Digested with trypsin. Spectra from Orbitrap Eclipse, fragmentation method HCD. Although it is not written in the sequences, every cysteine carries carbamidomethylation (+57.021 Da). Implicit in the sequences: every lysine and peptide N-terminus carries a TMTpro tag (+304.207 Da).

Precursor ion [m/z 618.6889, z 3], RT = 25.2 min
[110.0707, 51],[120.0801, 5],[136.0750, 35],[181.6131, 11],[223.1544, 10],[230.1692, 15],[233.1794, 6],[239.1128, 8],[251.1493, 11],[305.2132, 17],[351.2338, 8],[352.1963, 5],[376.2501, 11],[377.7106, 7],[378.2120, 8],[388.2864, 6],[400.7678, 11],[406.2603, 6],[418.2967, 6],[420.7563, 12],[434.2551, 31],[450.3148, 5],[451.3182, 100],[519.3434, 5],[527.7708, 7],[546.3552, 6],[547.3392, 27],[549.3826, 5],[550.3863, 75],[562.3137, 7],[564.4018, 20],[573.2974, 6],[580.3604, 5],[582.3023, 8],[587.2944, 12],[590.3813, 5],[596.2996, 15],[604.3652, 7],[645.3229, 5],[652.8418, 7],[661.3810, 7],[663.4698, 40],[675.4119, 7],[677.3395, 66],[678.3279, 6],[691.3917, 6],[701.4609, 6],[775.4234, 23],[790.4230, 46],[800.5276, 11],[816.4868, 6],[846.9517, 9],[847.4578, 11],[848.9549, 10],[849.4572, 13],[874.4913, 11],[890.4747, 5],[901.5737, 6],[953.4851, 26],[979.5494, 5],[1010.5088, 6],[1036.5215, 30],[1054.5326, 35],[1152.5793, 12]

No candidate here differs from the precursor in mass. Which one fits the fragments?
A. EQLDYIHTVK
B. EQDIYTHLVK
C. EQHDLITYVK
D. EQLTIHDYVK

B - EQDIYTHLVK. The b and y ions that match come to 9 for A, 14 for B, 5 for C and 6 for D.

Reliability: 0.99
What each peak is: 451.3182 = y1 | 550.3863 = y2 | 663.4698 = y3 | 800.5276 = y4 | 400.7678 = y4^2+ | 901.5737 = y5 | 434.2551 = b1 | 562.3137 = b2 | 677.3395 = b3 | 790.4230 = b4 | 953.4851 = b5 | 1054.5326 = b6 | 596.2996 = b7^2+ | 652.8418 = b8^2+ | 580.3604 = y7-H2O^2+ | 1036.5215 = b6-H2O | 587.2944 = b7-H2O^2+ | 406.2603 = a1 | 223.1544 = int HL-CO | 239.1128 = int TH | 251.1493 = int HL | 352.1963 = int THL | 110.0707 = imm H | 136.0750 = imm Y | 305.2132 = whole tag
Probable second peptide in the scan: ALDGNVYDHLK/3 at m/z 618.35, with 564.4018 = y2 | 661.3810 = b4 | 701.4609 = y3 | 775.4234 = b5 | 816.4868 = y4 | 874.4913 = b6 | 979.5494 = y5 | 1152.5793 = b8